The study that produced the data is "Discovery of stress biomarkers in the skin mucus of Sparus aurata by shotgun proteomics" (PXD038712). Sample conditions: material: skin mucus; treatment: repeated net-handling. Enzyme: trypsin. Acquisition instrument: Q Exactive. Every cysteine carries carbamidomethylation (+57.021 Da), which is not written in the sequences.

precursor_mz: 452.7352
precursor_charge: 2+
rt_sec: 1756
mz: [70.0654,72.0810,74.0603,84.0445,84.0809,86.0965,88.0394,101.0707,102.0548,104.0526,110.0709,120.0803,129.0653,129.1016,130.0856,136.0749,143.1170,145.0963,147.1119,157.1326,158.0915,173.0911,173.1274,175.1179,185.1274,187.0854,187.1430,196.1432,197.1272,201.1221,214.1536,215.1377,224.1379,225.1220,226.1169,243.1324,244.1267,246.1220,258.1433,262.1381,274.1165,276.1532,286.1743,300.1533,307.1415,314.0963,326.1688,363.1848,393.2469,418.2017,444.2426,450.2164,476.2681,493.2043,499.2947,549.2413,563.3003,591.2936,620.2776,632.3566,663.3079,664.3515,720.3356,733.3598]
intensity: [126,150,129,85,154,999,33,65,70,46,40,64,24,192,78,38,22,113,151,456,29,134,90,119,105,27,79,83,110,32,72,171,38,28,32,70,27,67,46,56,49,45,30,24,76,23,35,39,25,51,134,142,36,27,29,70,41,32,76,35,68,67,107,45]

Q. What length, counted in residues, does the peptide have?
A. The peptide has 8 residues.

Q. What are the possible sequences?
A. AIEDSIEK (high)

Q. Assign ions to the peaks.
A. [(147.1119, "y1"), (276.1532, "y2"), (476.2681, "y4"), (591.2936, "y5"), (720.3356, "y6"), (185.1274, "b2"), (129.1016, "y1-H2O"), (130.0856, "y1-NH3"), (258.1433, "y2-H2O"), (157.1326, "a2"), (286.1743, "a3"), (84.0445, "immonium E-H2O"), (84.0809, "immonium K-NH3"), (86.0965, "immonium L/I"), (88.0394, "immonium D"), (102.0548, "immonium E")]

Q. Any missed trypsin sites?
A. None present.

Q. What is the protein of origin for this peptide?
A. Glutamine synthetase (GLUL, A0A671Z0C8), residues 269 to 276.